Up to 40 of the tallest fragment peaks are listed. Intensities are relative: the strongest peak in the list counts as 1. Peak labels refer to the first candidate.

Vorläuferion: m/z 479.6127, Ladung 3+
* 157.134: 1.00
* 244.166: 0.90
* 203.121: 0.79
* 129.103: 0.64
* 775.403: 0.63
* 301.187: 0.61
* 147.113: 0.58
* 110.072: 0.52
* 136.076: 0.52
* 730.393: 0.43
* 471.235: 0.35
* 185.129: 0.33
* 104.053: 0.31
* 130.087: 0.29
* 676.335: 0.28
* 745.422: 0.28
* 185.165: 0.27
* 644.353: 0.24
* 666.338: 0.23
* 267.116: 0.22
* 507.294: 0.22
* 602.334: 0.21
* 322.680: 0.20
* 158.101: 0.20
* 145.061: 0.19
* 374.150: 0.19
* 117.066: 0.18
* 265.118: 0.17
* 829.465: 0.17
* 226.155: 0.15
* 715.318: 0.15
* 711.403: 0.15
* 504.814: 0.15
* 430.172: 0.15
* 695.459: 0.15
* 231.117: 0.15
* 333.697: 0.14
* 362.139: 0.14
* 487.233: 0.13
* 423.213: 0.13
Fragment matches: 147.113 (y1 +K) | 695.459 (y5) | 504.814 (y8++ +EAI) | 145.061 (b2 +GS) | 129.103 (y1-H2O) | 130.087 (y1-NH3) | 117.066 (a2) | 110.072 (Imm-H)
Sequence: GSGNLEAIHIIK[+57.0215]K
Confidence in the match: 0.20
Alternative assignments: GSGNLEAIH[+57.0215]IIKK (0.10); GSGNLEAIHLIK[+57.0215]K (0.10); something unlisted (0.60)
Observed mass: 1435.816 Da

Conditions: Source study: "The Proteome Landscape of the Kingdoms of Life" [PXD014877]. Recorded for this sample: organism: Gallus gallus; fraction: high-pH fraction 7. Digestion of the proteins employed trypsin. The spectra come from Q Exactive, and fragmentation was by HCD.